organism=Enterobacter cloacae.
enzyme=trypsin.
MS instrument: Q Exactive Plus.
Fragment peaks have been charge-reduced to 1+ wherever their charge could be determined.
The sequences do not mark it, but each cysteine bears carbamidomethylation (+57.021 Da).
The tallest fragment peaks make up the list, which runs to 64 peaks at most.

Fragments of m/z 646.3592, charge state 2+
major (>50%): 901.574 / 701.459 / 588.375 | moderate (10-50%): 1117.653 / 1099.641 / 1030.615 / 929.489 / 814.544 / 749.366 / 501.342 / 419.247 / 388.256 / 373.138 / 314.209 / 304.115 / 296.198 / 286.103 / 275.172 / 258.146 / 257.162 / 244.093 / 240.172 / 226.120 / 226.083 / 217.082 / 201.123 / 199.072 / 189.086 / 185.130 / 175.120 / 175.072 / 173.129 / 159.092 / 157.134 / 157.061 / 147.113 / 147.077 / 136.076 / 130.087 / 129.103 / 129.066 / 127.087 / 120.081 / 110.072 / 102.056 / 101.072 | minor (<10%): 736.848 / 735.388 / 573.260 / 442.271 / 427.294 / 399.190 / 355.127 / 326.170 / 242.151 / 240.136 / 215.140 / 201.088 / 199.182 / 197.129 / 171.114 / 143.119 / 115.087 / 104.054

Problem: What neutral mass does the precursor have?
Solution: 1290.704 Da [(m/z − 1.00728) × 2].

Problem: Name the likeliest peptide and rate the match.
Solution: SSSESLLSLLQK [confident]

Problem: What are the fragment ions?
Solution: 101.072 is immonium Q | 102.056 is immonium E | 129.103 is y1-H2O | 130.087 is y1-NH3 | 147.077 is a2 | 147.113 is y1 | 157.061 is b2-H2O | 173.129 is internal SL-CO | 175.072 is b2 | 189.086 is internal SE-CO | 199.072 is internal SE-H2O | 201.123 is internal SL | 217.082 is internal SE | 242.151 is internal LQ | 244.093 is b3-H2O | 257.162 is y2-H2O | 258.146 is y2-NH3 | 275.172 is y2 | 286.103 is internal SSE-H2O | 296.198 is internal SLL-H2O | 304.115 is internal SSE | 314.209 is internal SLL | 373.138 is b4-H2O | 388.256 is y3 | 427.294 is internal LLSL | 442.271 is internal SLLQ | 501.342 is y4 | 573.260 is b6-H2O | 588.375 is y5 | 701.459 is y6 | 814.544 is y7 | 901.574 is y8 | 1030.615 is y9 | 1099.641 is y10-H2O | 1117.653 is y10